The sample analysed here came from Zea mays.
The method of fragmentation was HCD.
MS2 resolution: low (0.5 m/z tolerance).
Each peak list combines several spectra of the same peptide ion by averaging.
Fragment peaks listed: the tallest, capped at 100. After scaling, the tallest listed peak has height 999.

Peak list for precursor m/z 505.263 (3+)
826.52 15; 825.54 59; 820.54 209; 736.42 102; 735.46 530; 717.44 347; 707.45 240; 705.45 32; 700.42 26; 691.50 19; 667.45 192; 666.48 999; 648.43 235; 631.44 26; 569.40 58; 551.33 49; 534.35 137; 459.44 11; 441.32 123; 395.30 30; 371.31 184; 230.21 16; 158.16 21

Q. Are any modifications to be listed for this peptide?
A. None.

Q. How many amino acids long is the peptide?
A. Residues: 13.

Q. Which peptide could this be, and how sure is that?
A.
1) RVDYNSLPEPAPR (firm)

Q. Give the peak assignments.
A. 158.16 is y1-NH3 | 371.31 is b3 | 534.35 is b4 | 551.33 is y5-H2O | 569.40 is y5 | 631.44 is b5-NH3 | 648.43 is b5 | 666.48 is y6 | 667.45 is y6 13C | 707.45 is a6 | 717.44 is b6-H2O | 735.46 is b6 | 736.42 is b6 13C | 820.54 is a7

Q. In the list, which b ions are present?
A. b3, b4, b5 and b6.